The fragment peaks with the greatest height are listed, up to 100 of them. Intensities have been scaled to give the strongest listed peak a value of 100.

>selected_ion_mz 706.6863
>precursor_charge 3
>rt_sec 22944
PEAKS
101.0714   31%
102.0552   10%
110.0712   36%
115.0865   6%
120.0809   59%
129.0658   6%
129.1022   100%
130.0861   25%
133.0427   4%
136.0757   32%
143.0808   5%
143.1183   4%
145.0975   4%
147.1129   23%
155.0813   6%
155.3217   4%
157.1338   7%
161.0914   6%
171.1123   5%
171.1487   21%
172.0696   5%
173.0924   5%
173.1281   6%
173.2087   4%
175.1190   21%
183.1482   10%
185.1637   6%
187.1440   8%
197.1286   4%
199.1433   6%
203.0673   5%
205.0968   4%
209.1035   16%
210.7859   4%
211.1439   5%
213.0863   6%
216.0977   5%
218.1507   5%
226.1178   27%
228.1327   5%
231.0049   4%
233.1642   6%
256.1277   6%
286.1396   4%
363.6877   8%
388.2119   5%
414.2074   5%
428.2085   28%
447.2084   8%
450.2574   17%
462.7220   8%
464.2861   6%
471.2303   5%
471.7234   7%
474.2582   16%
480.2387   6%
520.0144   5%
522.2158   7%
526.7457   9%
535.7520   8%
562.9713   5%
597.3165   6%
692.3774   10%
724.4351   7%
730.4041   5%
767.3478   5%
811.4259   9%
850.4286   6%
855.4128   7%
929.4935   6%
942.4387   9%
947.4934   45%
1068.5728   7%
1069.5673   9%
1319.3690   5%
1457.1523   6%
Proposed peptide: RGHVFEESQTPGTPMFAVK [almost certain, 99%]
Modified residues: none; Calculated monoisotopic mass: 2117.0364 Da; Intensity explained: 57%; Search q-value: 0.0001; Observed mass: 2117.037 Da; Order taken from the database: R1-V4, P11-T13, P14-M15, F16-V18
Peak annotations:
Q immonium 101.0714
E immonium 102.0552
H immonium 110.0712
F immonium 120.0809
y1-18 129.1022
y1-17 130.0861
y1 147.1129
int(TPG) 256.1277
b6^2 363.6877
y7-18^2 388.2119
b7^2 428.2085
int(PMFA) 447.2084
b4 450.2574
b8-18^2 462.7220
y4 464.2861
b8^2 471.7234
y9^2 474.2582
b9-18^2 526.7457
b9^2 535.7520
b5 597.3165
y6 692.3774
b7 855.4128
y9-18 929.4935
b8 942.4387
y9 947.4934

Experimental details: This sample is of Trichoplax sp. H2 origin. Sample details: material: whole animals. Cleavage enzyme: trypsin. The mass spectrometer used was Q Exactive, with HCD as the fragmentation method.